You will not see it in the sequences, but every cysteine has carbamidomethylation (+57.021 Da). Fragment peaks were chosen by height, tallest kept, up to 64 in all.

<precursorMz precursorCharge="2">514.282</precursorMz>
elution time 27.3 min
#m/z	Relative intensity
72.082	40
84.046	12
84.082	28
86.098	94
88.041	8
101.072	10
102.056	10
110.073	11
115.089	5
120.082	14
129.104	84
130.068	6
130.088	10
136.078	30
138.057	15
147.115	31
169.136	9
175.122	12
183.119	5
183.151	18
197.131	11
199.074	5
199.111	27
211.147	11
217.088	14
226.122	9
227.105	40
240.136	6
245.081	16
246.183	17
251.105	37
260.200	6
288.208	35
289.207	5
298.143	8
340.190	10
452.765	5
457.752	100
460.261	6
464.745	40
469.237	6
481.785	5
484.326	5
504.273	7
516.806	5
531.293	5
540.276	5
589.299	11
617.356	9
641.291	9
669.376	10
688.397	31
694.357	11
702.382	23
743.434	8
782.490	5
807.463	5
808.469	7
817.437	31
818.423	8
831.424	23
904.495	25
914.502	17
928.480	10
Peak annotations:
175.122	y1 +R
288.208	y2 +L
460.261	y4 +GD
589.299	y5 +E
702.382	y6 +L
831.424	y7 +E
928.480	y8 +P
464.745	y8++
197.131	b2 +VP
169.136	a2
340.190	PEL internal
469.237	PELE internal
72.082	Imm-V
84.046	Imm-E-H2O
86.098	Imm-L/I
88.041	Imm-D
102.056	Imm-E
Peptide: VPELEGDLR
Probability: 99%
Runners-up: none in contention
Mods: none
Molecular formula: C44H74N12O16
Calculated monoisotopic mass: 1026.5346 Da
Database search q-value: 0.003
From protein: Neuroblast differentiation-associated protein AHNAK (AHNAK, Q09666)
Position in protein: 1803-1811
Organism: Homo sapiens
Order not shown by the fragments: G6-D7

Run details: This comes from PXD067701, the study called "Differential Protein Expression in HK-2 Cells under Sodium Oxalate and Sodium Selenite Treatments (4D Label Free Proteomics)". Derived from Homo sapiens. Sample conditions: strain: HK-2; material: cells; treatment: sodium oxalate. Proteins were digested with trypsin. Peptides were fragmented with HCD and the spectra were recorded on Q Exactive.